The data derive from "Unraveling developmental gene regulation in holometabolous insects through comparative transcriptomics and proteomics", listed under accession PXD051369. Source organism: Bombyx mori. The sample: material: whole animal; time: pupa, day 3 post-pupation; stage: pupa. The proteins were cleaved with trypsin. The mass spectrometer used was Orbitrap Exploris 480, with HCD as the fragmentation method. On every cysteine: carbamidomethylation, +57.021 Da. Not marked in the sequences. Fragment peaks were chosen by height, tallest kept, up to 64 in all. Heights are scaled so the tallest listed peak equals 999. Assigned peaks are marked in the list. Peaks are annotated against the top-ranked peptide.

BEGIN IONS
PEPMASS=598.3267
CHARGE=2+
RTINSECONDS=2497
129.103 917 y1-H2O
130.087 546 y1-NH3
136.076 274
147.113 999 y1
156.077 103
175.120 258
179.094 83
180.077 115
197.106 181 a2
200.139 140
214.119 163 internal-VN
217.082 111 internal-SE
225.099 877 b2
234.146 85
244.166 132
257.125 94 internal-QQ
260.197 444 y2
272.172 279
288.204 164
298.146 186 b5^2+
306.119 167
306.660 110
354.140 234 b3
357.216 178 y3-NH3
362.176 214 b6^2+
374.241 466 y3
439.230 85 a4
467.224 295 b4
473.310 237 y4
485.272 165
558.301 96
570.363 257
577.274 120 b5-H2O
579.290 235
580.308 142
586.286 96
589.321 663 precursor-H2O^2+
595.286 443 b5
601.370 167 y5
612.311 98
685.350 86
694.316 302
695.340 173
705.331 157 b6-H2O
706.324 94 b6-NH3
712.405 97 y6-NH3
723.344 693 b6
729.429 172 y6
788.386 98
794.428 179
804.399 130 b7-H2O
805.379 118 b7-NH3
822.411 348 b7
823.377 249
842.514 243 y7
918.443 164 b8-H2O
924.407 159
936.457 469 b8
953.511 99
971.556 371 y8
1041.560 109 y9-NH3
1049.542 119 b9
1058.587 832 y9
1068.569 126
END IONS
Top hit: HSELQQVNLK (confidence 0.99)
Modified residues: none
Elemental formula: C51H86N16O17
Monoisotopic mass: 1194.6357 Da
Precursor mass error: +2.6 ppm
Intensity explained: 72%
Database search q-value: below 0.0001
Observed mass: 1194.639 Da
Stretches of unproven order: none